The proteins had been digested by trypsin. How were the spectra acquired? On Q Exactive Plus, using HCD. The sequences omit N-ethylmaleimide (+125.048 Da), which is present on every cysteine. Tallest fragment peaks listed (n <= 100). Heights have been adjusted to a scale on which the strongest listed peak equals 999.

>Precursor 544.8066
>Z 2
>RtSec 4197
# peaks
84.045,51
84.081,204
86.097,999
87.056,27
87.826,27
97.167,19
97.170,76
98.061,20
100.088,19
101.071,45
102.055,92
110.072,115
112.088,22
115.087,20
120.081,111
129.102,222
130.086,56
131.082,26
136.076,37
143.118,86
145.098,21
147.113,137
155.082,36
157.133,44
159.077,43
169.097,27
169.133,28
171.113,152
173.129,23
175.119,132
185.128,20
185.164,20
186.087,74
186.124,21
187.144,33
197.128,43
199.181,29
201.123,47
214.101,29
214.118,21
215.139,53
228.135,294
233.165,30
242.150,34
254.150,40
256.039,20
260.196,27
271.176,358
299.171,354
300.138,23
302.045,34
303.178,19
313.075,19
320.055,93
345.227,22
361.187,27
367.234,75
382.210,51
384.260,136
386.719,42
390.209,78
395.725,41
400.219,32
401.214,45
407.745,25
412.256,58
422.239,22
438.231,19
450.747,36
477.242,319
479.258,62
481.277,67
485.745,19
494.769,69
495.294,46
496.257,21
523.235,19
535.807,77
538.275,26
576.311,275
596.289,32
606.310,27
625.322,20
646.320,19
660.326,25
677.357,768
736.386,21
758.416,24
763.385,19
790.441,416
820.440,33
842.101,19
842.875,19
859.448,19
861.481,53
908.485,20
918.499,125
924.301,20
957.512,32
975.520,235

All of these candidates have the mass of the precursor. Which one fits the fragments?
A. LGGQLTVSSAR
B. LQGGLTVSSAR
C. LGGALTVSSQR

Answer C: LGGALTVSSQR.

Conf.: 99%
Explained peaks: 86.10 imm(L/I) | 677.36 y6 | 790.44 y7 | 271.18 a4 | 299.17 b4 | 477.24 y4 | 228.14 b3 | 576.31 y5 | 975.52 y10 | 171.11 b2 | 384.26 a5 | 175.12 y1 | 918.50 y9 | 143.12 a2 | 390.21 y3 | 535.81 precursor-H2O++ | 186.09 int(GGA) | 479.26 y10-H2O++ | 412.26 b5 | 215.14 int(LT) | 861.48 y8 | 84.05 imm(Q-NH3) | 201.12 int(TV) | 495.29 b6-H2O | 101.07 imm(Q) | 157.13 int(AL-CO) | 197.13 int(LT-H2O) | 386.72 y7-H2O++ | 395.73 y7++ | 450.75 y9-H2O++ | 242.15 int(GAL) | 187.14 int(LT-CO) | 957.51 y10-H2O | 660.33 y6-NH3 | 173.13 int(TV-CO) | 112.09 imm(R-NH3) | 422.24 y8-H2O++ | 185.13 int(AL) | 303.18 y2